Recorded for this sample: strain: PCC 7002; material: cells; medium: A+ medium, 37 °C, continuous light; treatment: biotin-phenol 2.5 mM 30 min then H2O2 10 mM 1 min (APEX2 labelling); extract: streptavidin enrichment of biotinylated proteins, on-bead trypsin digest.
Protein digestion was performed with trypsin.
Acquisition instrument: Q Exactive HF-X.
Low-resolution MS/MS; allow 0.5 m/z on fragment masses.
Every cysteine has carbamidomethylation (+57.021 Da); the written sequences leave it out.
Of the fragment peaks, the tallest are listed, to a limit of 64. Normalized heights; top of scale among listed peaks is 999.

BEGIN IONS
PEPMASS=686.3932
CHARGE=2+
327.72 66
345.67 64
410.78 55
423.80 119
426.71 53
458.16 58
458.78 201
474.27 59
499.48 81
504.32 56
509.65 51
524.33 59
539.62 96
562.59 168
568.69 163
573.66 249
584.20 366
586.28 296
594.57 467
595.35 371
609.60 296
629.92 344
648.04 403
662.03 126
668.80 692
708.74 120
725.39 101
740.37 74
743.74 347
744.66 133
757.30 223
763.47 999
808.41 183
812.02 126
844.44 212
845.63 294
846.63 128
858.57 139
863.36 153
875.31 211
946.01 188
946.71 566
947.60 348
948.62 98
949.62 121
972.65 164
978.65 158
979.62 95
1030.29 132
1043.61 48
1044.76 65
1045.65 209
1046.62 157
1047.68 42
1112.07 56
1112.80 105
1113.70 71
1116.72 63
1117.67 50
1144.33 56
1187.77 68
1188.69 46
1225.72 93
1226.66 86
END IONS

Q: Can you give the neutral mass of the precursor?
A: With 1.00728 as the proton mass, (m/z − 1.00728) × 2 = 1370.772 Da.

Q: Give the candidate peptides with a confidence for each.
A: LAAAVTHVWYLK
Certainty: near certain, 99%

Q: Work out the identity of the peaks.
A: b8+ at 763.47, y7+ at 946.71, y10++ at 594.57, y7+ isotope at 947.60, y11++ at 629.92, y4+ at 609.60, y6+ at 845.63, y8+ at 1045.65, y8+ isotope at 1046.62, y6+ isotope at 846.63, b9+ at 949.62, y5+ at 708.74, b10+ at 1112.80, b11+ at 1225.72, b11+ isotope at 1226.66, a6+ at 499.48, b10+ isotope at 1113.70, y10+ at 1187.77, y9+ at 1116.72, y9+ isotope at 1117.67, y10+ isotope at 1188.69